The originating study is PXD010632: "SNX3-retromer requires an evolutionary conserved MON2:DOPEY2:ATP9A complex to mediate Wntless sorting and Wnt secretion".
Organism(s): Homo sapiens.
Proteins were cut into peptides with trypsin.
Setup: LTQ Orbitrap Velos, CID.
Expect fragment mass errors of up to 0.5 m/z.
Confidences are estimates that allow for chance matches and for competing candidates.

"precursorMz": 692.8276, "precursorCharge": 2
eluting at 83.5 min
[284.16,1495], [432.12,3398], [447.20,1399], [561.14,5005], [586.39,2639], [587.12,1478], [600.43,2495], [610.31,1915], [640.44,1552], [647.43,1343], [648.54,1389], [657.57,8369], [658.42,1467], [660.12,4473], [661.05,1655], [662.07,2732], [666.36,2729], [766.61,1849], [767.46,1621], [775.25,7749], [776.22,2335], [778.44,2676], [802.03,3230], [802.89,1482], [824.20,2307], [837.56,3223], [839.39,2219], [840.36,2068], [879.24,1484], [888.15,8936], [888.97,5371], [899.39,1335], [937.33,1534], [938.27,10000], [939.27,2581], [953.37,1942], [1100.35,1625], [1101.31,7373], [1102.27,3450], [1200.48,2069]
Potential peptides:
1. ALVYYDVESC[Carbamidomethyl]R[Label:13C(6)15N(4)]	99%
Mods: carbamidomethylation on C10 and a heavy SILAC label on R11; Formula: C54[13C]6H91N11[15N]4O20S; Monoisotopic mass: 1383.6368 Da; Precursor mass error: +2.8 ppm; Share of listed intensity explained: 54%; Taxon: Homo sapiens; Precursor neutral mass: 1383.641 Da; Residues whose order the peaks leave open: L2-V3, S9-R11
Peak annotations:
[284.16,1495] <b3>, [432.12,3398] <y3>, [447.20,1399] <b4>, [561.14,5005] <y4>, [586.39,2639] <unassigned>, [587.12,1478] <unassigned>, [600.43,2495] <unassigned>, [610.31,1915] <b5>, [640.44,1552] <unassigned>, [647.43,1343] <unassigned>, [648.54,1389] <unassigned>, [657.57,8369] <y10++>, [658.42,1467] <unassigned>, [660.12,4473] <y5>, [661.05,1655] <y5 iso1>, [662.07,2732] <unassigned>, [666.36,2729] <unassigned>, [766.61,1849] <unassigned>, [767.46,1621] <unassigned>, [775.25,7749] <y6>, [776.22,2335] <y6 iso1>, [778.44,2676] <unassigned>, [802.03,3230] <unassigned>, [802.89,1482] <unassigned>, [824.20,2307] <b7>, [837.56,3223] <unassigned>, [839.39,2219] <unassigned>, [840.36,2068] <unassigned>, [879.24,1484] <unassigned>, [888.15,8936] <unassigned>, [888.97,5371] <unassigned>, [899.39,1335] <unassigned>, [937.33,1534] <unassigned>, [938.27,10000] <y7>, [939.27,2581] <y7 iso1>, [953.37,1942] <b8>, [1100.35,1625] <unassigned>, [1101.31,7373] <y8>, [1102.27,3450] <y8 iso1>, [1200.48,2069] <y9 or b10>